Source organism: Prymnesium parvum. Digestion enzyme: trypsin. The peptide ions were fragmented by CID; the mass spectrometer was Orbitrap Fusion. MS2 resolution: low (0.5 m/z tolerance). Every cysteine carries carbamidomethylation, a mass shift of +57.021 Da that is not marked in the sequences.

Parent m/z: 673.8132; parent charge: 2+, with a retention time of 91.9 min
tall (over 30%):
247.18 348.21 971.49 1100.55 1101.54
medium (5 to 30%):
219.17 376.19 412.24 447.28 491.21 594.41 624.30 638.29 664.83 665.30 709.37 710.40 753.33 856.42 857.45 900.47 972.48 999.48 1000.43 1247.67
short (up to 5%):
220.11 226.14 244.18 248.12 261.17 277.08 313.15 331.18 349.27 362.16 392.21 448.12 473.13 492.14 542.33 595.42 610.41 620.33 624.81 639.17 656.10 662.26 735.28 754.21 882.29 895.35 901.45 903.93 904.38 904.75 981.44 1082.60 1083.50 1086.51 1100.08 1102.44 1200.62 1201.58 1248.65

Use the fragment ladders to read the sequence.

Precursor: m/z 673.8132; charge: 2+; neutral mass: 1345.612 Da.

y ladder (C-terminus first), start = water + proton (19.018):
y2 261.17: +242.15 = a gap that may be E + L/I, or K/Q + N (this step gives no order)
y? 447.28: +186.11 = a gap that may be W, or A + D, or E + G, or S + V (this step gives no order)
y? 594.41: +147.13 = F
y? 709.37: +114.96 = D
y? 856.42: +147.05 = F
y? 971.49: +115.07 = D
y? 1100.55: +129.06 = E
y? 1247.67: +147.12 = F
Last y ion to MH+: 98.95 = V

The b-ion series, read from the N-terminus, with a start of 1.007 (one proton):
b2 247.18: +246.17 = a gap that may be D + M, or F + V, or M(+15.99) + V (this step gives no order)
b3 376.19: +129.01 = E
b4 491.21: +115.02 = D
b5 638.29: +147.08 = F
b6 753.33: +115.04 = D
b7 900.47: +147.14 = F
b8 999.48: +99.01 = V
b9 1086.51: +87.03 = S
b10 1200.62: +114.11 = N
Beyond the last b ion, up to the whole peptide (MH+, less water): 127.99 = K/Q

Sequence matched: VFEDFDFVSNK (theoretical mass 1345.619 Da). The steps do not tell K from Q, so the letters chosen there are not shown by the ladders.

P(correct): 99%
Explained peaks:
1100.55 y9
971.49 y8
348.21 y3 or a3
1101.54 y9 isotope
247.18 b2
999.48 b8
219.17 a2
709.37 y6
856.42 y7
972.48 y8 isotope
594.41 y5
447.28 y4
638.29 b5
1000.43 b8 isotope
491.21 b4
900.47 b7
624.30 y10++
376.19 b3
753.33 b6
664.83 precursor-H2O++
857.45 y7 isotope
710.40 y6 isotope
1247.67 y10
754.21 b6 isotope
901.45 b7 isotope
261.17 y2
1083.50 y9-NH3
1248.65 y10 isotope
1086.51 b9
610.41 a5
473.13 b4-H2O
331.18 y3-NH3
1082.60 y9-H2O
981.44 b8-H2O
1200.62 b10
595.42 y5 isotope
882.29 b7-H2O
492.14 b4 isotope
735.28 b6-H2O
639.17 b5 isotope
448.12 y4 isotope
620.33 b5-H2O
244.18 y2-NH3